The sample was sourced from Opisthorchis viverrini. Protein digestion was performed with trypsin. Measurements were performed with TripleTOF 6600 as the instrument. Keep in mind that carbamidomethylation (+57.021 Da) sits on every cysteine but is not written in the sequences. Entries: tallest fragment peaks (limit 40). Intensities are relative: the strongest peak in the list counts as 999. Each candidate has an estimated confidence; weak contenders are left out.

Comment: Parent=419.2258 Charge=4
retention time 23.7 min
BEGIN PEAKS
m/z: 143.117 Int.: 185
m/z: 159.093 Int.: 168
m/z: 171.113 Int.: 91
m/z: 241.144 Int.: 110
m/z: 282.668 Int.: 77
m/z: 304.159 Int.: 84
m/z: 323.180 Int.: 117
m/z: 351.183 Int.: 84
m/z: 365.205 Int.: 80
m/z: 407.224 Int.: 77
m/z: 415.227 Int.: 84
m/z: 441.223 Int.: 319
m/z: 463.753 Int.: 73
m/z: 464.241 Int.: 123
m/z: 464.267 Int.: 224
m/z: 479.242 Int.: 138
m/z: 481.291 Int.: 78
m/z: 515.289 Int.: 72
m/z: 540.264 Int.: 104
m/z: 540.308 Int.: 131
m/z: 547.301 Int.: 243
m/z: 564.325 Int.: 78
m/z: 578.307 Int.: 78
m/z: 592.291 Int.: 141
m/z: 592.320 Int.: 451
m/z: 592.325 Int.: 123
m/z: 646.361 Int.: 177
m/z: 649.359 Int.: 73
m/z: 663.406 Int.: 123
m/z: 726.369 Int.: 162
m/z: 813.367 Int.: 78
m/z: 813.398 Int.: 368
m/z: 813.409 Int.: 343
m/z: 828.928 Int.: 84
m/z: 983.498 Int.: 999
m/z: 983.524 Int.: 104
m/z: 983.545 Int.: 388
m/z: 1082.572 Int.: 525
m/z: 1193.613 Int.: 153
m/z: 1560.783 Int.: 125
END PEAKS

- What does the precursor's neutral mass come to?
  A neutral mass of 1672.874 Da follows from (m/z − 1.00728) × 4.

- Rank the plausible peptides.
  IGHGVQVGLSWVHER
P(correct): 99%

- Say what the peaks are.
  a(2) at 143.117, W immonium at 159.093, b(2) at 171.113, y(2) at 304.159, y(3) at 441.223, y(7) 2+ at 463.753, b(5) at 464.267, a(6) at 564.325, b(6) at 592.320, y(11)-H2O 2+ at 646.361, y(5) at 726.369, y(6) at 813.398, y(8) at 983.498, y(9) at 1082.572, y(10)-NH3 at 1193.613, y(14) at 1560.783

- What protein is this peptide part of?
  Uncharacterized protein (T265_03260, A0A075A416), residues 15 to 29 (other genes whose proteins hold it: 2).

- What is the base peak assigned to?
  The signal at m/z 983.498 corresponds to y(8), namely the last 8 residues (GLSWVHER), charge 1+.